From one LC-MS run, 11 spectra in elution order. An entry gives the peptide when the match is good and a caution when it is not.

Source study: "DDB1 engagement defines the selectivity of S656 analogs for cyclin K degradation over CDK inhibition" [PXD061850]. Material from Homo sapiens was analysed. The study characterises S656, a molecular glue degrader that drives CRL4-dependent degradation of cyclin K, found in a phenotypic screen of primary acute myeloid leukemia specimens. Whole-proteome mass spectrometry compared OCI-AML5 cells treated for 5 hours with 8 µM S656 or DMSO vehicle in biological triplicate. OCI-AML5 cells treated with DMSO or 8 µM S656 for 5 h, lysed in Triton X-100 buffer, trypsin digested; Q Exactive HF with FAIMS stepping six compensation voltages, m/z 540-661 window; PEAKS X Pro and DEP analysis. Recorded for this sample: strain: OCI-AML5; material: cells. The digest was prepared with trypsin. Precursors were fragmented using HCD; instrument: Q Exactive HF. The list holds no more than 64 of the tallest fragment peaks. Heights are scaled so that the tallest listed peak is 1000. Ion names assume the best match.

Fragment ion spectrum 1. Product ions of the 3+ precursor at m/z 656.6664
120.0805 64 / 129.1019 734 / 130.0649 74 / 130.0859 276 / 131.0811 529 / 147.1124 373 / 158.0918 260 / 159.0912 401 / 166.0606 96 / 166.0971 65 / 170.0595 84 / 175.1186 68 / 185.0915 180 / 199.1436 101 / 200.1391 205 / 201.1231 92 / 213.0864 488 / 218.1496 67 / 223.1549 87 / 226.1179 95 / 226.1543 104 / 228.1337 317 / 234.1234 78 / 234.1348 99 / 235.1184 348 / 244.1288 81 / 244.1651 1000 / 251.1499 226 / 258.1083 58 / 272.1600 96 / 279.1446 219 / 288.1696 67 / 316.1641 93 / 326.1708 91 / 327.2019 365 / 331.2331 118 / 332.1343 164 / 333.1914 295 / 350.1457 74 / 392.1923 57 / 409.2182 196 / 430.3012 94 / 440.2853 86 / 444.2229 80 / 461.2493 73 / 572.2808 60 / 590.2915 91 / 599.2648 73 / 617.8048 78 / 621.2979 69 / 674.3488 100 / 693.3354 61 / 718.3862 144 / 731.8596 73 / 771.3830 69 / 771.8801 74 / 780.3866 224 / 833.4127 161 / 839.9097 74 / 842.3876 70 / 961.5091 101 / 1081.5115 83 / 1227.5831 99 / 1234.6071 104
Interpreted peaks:
a2+ 244.1651
y1-H2O+ 129.1019
a1+ 131.0811
int. PD 213.0864
W immonium 159.0912
y1+ 147.1124
int. HP 235.1184
y2+ 333.1914
y1-NH3+ 130.0859
int. LH 251.1499
y13++ 780.3866
b3+ 409.2182
int. PD-CO 185.0915
y6+ 833.4127
y5+ 718.3862
y10+ 1234.6071
y7+ 961.5091
y11++ 674.3488
b2+ 272.1600
y2-NH3+ 316.1641
y4+ 590.2915
int. PDL 326.1708
int. LH-CO 223.1549
int. DK 244.1288
y3-NH3+ 444.2229
y10++ 617.8048
int. HPD 350.1457
y14-H2O++ 839.9097
y13-NH3++ 771.8801
int. PDLGTD 599.2648
y12++ 731.8596
y3+ 461.2493
y13-H2O++ 771.3830
b5+ 621.2979
y4-H2O+ 572.2808
int. EQ 258.1083
Best candidate: (cam)-TLHPDLGTDKDKEQWK
Conf.: 55%
Could also be: TLH(cam)PDLGTDKDKEQWK - 15%

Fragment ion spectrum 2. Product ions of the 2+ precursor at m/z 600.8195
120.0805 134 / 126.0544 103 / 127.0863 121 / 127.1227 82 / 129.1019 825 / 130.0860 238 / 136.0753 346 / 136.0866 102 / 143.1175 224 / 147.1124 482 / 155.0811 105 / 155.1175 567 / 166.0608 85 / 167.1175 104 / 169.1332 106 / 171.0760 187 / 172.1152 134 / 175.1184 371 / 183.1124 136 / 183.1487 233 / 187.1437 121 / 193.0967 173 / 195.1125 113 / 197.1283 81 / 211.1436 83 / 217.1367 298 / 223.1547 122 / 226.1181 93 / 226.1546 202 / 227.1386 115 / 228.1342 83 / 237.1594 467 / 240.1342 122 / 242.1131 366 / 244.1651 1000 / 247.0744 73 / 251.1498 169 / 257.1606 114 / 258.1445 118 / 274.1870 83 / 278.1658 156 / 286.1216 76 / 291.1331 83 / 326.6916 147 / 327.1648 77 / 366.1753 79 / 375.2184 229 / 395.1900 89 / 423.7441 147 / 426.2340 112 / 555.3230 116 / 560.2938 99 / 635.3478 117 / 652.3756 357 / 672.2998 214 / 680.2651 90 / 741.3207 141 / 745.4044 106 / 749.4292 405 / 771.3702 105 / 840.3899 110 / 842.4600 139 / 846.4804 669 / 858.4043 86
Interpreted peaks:
y2+ 244.1651
y1-H2O+ 129.1019
y1+ 147.1124
b2-NH3+ 237.1594
y1-NH3+ 130.0860
b6+ 672.2998
y2-H2O+ 226.1546
y2-NH3+ 227.1386
b4+ 426.2340
b8-H2O+ 840.3899
b7+ 771.3702
b8+ 858.4043
Best candidate: (+26)-VKGDMDVSVPK
Conf.: 80%

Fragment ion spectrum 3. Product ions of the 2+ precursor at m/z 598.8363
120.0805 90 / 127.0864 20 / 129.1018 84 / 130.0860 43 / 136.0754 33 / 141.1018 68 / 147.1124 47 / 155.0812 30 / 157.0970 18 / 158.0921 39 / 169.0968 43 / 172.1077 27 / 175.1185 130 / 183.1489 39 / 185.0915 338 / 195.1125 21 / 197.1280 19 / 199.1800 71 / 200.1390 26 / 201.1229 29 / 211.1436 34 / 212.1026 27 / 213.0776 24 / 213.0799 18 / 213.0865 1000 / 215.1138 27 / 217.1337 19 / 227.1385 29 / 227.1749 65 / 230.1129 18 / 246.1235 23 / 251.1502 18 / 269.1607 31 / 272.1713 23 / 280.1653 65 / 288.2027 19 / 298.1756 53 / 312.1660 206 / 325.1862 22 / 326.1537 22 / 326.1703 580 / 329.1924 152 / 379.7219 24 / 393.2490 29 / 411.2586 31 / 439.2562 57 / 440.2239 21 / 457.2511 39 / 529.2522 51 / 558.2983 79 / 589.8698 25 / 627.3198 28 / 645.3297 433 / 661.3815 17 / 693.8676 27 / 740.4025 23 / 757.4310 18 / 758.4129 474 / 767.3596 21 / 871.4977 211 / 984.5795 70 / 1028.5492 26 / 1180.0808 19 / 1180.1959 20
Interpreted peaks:
b2+ 213.0865
b3+ 326.1703
y7+ 758.4129
y6+ 645.3297
a2+ 185.0915
y8+ 871.4977
y3-NH3+ 312.1660
y3+ 329.1924
y1+ 175.1185
y5+ 558.2983
int. LL-CO 199.1800
y9+ 984.5795
int. LL 227.1749
b4+ 439.2562
a3+ 298.1756
y4+ 457.2511
y1-NH3+ 158.0921
a4+ 411.2586
int. PG 155.0812
int. LS 201.1229
y6-H2O+ 627.3198
int. TQ-H2O 212.1026
y2-NH3+ 215.1138
y7-H2O+ 740.4025
y4-NH3+ 440.2239
int. PG-CO 127.0864
int. TQ 230.1129
Best candidate: (+26)-ADLLLSTQPGR
Conf.: 90%
Modified residues: an acetaldehyde adduct on the N-terminus; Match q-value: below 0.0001; From protein: Amino acid transporter heavy chain SLC3A2 (SLC3A2, P08195); Taxon: Homo sapiens; Order not shown by the fragments: A1-D2, P9-G10

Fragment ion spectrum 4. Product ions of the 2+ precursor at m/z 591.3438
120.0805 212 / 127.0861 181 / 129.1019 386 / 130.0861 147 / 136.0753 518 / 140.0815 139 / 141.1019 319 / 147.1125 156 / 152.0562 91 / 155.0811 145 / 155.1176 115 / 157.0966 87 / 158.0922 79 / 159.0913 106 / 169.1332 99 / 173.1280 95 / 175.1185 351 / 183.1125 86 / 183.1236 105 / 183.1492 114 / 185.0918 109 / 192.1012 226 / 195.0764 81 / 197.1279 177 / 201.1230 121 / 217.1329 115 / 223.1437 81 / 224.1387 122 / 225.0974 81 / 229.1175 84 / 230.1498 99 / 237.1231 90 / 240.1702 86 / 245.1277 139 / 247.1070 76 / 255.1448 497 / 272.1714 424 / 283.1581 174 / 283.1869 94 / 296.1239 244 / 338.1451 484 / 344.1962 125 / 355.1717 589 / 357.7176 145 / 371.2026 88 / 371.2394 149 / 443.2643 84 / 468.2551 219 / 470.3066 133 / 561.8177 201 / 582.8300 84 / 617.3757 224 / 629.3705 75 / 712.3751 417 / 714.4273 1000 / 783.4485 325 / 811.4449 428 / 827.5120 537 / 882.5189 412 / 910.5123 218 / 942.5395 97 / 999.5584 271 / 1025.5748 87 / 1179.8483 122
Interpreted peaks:
y6+ 714.4273
b3+ 355.1717
y7+ 827.5120
y2-NH3+ 255.1448
b3-NH3+ 338.1451
b7+ 811.4449
y2+ 272.1714
b6+ 712.3751
a8+ 882.5189
y1+ 175.1185
a7+ 783.4485
y9+ 999.5584
y5+ 617.3757
b4+ 468.2551
b8+ 910.5123
F immonium 120.0805
int. VP 197.1279
b5++ 283.1581
y3+ 371.2394
y6++ 357.7176
int. PF 245.1277
y4+ 470.3066
int. PFV 344.1962
int. DL-CO 201.1230
int. PF-CO 217.1329
b1+ 183.1236
int. VP-CO 169.1332
y8+ 942.5395
precursor-NH3++ 582.8300
int. PFVV 443.2643
int. DL 229.1175
y1-NH3+ 158.0922
Best candidate: (+26)-RGDLPFVVPR
Conf.: 90%
Modified residues: an acetaldehyde adduct on the N-terminus; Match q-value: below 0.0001; From protein: Myosin-9 (MYH9, P35579); Taxon: Homo sapiens; Order not shown by the fragments: none

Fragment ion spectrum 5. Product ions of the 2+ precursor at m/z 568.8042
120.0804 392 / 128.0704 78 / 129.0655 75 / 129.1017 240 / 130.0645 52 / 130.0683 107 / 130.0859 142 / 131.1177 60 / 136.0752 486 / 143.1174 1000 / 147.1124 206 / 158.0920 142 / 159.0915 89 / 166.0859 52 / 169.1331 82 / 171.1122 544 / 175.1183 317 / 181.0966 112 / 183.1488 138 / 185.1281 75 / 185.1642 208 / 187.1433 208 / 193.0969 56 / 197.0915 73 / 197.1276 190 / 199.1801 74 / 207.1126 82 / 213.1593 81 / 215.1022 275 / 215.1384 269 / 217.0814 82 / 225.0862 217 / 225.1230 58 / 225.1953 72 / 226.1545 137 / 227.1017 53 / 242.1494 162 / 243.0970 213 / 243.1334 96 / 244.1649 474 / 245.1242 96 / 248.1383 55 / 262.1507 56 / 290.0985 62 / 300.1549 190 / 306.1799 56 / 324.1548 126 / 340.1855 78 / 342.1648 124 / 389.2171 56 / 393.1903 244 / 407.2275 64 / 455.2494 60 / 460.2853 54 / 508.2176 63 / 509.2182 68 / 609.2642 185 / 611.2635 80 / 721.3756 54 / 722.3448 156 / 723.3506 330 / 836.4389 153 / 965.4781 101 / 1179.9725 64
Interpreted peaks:
Y immonium 136.0752
y2+ 244.1649
F immonium 120.0804
a2+ 215.1022
y1-H2O+ 129.1017
b2-H2O+ 225.0862
b2+ 243.0970
y1+ 147.1124
y1-NH3+ 130.0859
y2-H2O+ 226.1545
b3-H2O+ 324.1548
b3+ 342.1648
a1+ 128.0704
y3+ 407.2275
b4+ 455.2494
y3-H2O+ 389.2171
Best candidate: (+26)-ESVLQFYPK
Conf.: 85%
Modified residues: an acetaldehyde adduct on the N-terminus; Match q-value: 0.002; From protein: SUMO-activating enzyme subunit 2 (UBA2, Q9UBT2); Taxon: Homo sapiens; Order not shown by the fragments: E1-S2, Q5-F6

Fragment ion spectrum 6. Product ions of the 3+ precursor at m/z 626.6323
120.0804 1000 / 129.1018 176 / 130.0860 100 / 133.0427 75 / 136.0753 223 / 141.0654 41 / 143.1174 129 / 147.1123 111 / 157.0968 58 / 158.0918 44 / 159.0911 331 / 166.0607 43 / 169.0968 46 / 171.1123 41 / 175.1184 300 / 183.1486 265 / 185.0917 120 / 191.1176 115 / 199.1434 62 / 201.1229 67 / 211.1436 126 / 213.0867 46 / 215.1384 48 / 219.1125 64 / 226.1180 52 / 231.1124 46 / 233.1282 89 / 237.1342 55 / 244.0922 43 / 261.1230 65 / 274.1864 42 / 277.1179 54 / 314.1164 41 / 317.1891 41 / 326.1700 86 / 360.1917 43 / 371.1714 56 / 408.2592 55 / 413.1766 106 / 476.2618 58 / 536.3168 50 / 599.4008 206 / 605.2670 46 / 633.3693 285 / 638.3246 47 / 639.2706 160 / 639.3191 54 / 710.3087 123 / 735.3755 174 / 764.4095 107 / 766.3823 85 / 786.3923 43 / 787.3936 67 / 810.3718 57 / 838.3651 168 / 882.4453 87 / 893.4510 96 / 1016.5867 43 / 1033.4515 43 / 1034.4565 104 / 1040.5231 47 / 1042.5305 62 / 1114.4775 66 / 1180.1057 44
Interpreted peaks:
F immonium 120.0804
y1+ 175.1184
y5+ 633.3693
Y immonium 136.0753
b7+ 838.3651
b5+ 639.2706
b6+ 710.3087
int. DP-CO 185.0917
y6+ 764.4095
b3+ 413.1766
y7+ 893.4510
int. PY-CO 233.1282
b9+ 1114.4775
int. PY 261.1230
int. VV 199.1434
a7+ 810.3718
int. FE 277.1179
y4+ 536.3168
y8+ 1040.5231
int. DP 213.0867
y1-NH3+ 158.0918
int. PYV 360.1917
y2+ 274.1864
y5++ 317.1891
b2-NH3++ 141.0654
Best candidate: (+26)-DRDPEAQFEMPYVVR
Conf.: 80%

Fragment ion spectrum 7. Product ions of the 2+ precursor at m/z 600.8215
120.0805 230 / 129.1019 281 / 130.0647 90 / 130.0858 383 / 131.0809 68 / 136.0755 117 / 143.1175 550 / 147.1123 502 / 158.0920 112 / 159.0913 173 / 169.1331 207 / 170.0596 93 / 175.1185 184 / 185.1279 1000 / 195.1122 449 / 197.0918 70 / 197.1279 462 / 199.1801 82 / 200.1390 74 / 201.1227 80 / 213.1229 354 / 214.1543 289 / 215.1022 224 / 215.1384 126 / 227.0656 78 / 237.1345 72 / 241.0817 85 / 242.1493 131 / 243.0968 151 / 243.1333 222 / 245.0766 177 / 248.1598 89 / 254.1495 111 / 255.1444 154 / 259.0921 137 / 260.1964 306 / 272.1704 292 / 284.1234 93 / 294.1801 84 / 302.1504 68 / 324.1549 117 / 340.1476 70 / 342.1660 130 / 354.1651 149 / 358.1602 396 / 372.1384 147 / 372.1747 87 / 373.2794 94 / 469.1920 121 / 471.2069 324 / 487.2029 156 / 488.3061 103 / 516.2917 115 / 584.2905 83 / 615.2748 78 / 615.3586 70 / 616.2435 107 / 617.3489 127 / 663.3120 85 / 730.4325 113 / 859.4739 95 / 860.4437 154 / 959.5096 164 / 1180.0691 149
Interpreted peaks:
a2+ 185.1279
y1+ 147.1123
b2-H2O+ 195.1122
int. IED 358.1602
y1-NH3+ 130.0858
b2+ 213.1229
b4+ 471.2069
y2+ 260.1964
y1-H2O+ 129.1019
int. EIED 487.2029
int. EEI-H2O 354.1651
b3+ 342.1660
y5+ 617.3489
b3-H2O+ 324.1549
y6+ 730.4325
y4+ 488.3061
y7+ 859.4739
y3+ 373.2794
int. EEI 372.1747
b5+ 584.2905
int. IED-H2O 340.1476
Best candidate: (+26)-VSEEIEDIIK
Conf.: 90%
Modified residues: an acetaldehyde adduct on the N-terminus; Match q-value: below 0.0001; From protein: Gamma-glutamylcyclotransferase (GGCT, O75223); Taxon: Homo sapiens; Order not shown by the fragments: V1-S2

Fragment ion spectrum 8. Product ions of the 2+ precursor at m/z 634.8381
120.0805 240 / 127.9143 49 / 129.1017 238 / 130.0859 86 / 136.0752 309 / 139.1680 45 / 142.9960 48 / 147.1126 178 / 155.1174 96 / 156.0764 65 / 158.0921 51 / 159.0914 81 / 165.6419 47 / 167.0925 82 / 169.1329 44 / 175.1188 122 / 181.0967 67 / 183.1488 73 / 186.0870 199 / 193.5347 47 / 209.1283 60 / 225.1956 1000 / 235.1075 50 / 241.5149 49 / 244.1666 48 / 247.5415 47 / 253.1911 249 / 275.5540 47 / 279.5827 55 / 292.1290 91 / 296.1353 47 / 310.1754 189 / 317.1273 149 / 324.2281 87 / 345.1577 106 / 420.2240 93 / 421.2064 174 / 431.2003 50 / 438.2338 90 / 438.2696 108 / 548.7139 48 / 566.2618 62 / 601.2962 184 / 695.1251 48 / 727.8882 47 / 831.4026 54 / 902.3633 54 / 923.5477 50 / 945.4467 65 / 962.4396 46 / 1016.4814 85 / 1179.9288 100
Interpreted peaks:
a2+ 225.1956
Y immonium 136.0752
b2+ 253.1911
y1-H2O+ 129.1017
int. AN 186.0870
y2+ 310.1754
y4+ 601.2962
y1+ 147.1126
y3-NH3+ 421.2064
int. ANM 317.1273
b4+ 438.2696
int. NMV 345.1577
y3-H2O+ 420.2240
int. YQ 292.1290
y3+ 438.2338
b3+ 324.2281
y1-NH3+ 130.0859
y8+ 1016.4814
y7+ 945.4467
y6+ 831.4026
int. AN-CO 158.0921
Best candidate: (+26)-LLANMVYQYK
Conf.: 85%
Modified residues: an acetaldehyde adduct on the N-terminus; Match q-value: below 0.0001; From protein: Proteasome subunit beta type-5 (PSMB5, P28074); Taxon: Homo sapiens; Order not shown by the fragments: L1-L2, M5-V6

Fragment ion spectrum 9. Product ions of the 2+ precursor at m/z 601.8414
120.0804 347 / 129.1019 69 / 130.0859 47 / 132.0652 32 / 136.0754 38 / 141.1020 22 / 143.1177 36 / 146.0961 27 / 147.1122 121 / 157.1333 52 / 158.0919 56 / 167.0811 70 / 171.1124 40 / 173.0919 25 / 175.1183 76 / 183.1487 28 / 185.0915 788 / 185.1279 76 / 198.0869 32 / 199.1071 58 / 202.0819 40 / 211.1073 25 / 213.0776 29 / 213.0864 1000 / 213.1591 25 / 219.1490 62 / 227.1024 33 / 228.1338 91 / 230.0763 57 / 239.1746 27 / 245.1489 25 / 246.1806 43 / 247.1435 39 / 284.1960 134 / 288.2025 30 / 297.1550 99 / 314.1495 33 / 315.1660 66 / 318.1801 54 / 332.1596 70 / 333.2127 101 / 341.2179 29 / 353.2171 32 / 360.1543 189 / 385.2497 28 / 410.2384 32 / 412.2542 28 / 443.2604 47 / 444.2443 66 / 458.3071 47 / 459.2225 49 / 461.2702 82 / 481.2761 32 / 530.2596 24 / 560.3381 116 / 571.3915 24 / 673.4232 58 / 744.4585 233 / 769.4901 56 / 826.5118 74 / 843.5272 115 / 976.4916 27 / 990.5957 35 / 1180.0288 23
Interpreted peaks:
b2+ 213.0864
a2+ 185.0915
F immonium 120.0804
y7+ 744.4585
b3+ 360.1543
int. VAI 284.1960
y1+ 147.1122
y5+ 560.3381
y8+ 843.5272
y3+ 333.2127
int. VQS-H2O 297.1550
int. VQ 228.1338
y4+ 461.2702
int. AI 185.1279
a3+ 332.1596
y1-H2O+ 129.1019
int. VQS 315.1660
y4-NH3+ 444.2443
int. FV-CO 219.1490
y6+ 673.4232
int. AFV 318.1801
int. AI-CO 157.1333
b4+ 459.2225
y1-NH3+ 130.0859
y4-H2O+ 443.2604
y2+ 246.1806
int. VA 171.1124
int. FV 247.1435
int. VA-CO 143.1177
y9+ 990.5957
int. IVQ 341.2179
int. AIVQ 412.2542
int. IV 213.1591
b5+ 530.2596
Best candidate: (+26)-DAFVAIVQSVK
Conf.: 85%
Modified residues: an acetaldehyde adduct on the N-terminus; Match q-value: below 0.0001; From protein: Annexin A6 (ANXA6, P08133); Taxon: Homo sapiens; Order not shown by the fragments: D1-A2

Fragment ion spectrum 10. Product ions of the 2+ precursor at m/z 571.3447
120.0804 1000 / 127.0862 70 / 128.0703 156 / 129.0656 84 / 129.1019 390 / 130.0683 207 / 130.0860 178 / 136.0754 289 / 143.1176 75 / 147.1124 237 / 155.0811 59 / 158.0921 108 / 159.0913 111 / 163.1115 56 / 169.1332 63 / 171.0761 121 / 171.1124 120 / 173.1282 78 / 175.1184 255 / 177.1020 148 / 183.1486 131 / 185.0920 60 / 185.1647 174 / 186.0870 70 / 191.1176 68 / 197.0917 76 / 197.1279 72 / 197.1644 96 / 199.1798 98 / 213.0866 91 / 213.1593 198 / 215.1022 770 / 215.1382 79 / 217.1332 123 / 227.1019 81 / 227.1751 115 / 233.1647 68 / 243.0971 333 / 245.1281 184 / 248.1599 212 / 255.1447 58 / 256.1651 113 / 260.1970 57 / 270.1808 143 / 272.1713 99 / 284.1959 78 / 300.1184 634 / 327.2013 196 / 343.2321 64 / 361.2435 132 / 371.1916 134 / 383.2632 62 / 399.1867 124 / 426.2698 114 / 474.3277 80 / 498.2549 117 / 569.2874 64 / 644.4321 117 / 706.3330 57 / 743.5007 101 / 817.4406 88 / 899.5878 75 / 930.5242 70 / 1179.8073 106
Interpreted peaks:
a2+ 215.1022
b3+ 300.1184
y1-H2O+ 129.1019
b2+ 243.0971
y1+ 147.1124
y2+ 248.1599
int. GVVA 327.2013
y1-NH3+ 130.0860
int. VVA 270.1808
a4+ 371.1916
y3+ 361.2435
b4+ 399.1867
y6+ 644.4321
b5+ 498.2549
int. GVV 256.1651
y7+ 743.5007
y4+ 474.3277
int. AVL 284.1959
y9+ 899.5878
y3-H2O+ 343.2321
b6+ 569.2874
int. VAVL 383.2632
Best candidate: (+26)-SEGVVAVLLTK
Conf.: 90%
Modified residues: an acetaldehyde adduct on the N-terminus; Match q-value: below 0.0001; From protein: Fatty acid synthase (FASN, P49327); Taxon: Homo sapiens; Order not shown by the fragments: S1-E2

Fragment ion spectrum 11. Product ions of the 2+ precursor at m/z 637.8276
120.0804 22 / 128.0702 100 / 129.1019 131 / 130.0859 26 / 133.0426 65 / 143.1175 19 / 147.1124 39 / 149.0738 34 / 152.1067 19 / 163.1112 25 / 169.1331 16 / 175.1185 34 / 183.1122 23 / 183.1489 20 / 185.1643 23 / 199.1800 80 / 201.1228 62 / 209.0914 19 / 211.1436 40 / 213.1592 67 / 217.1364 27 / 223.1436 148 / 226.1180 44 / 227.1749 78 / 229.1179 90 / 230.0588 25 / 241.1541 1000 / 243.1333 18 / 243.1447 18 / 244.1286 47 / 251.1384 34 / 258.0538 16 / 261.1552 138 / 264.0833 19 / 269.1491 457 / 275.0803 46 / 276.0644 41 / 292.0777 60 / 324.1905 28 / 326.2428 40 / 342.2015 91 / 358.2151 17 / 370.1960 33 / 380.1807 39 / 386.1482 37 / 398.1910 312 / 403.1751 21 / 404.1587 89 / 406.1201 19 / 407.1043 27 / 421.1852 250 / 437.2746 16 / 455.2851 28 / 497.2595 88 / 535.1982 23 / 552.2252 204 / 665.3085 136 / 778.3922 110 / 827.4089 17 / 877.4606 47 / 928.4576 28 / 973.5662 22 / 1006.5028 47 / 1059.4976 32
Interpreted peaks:
a2+ 241.1541
b2+ 269.1491
b3+ 398.1910
y3+ 421.1852
y4+ 552.2252
y2+ 261.1552
y5+ 665.3085
y1-H2O+ 129.1019
y6+ 778.3922
a1+ 128.0702
int. LEV 342.2015
int. EV 229.1179
y3-NH3+ 404.1587
b4+ 497.2595
int. LL-CO 199.1800
int. LL 227.1749
int. VL 213.1592
C(cam) immonium 133.0426
int. EV-CO 201.1228
int. MC(cam) 292.0777
y7+ 877.4606
y8+ 1006.5028
y2-NH3+ 244.1286
int. C(cam)N 275.0803
int. VLL 326.2428
y1+ 147.1124
b3-H2O+ 380.1807
b2-H2O+ 251.1384
a3+ 370.1960
int. LEV-H2O 324.1905
int. LEVL 455.2851
y1-NH3+ 130.0859
y4-NH3+ 535.1982
int. VL-CO 185.1643
y3-H2O+ 403.1751
int. MC(cam)N 406.1201
int. MC(cam)-CO 264.0833
int. LE 243.1333
y2-H2O+ 243.1447
int. LLM 358.2151
Best candidate: (+26)-ELEVLLMC(cam)NK
Conf.: 90%
Modified residues: an acetaldehyde adduct on the N-terminus and carbamidomethylation on C8; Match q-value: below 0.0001; From protein: Large ribosomal subunit protein eL32 (RPL32, P62910); Taxon: Homo sapiens; Order not shown by the fragments: E1-L2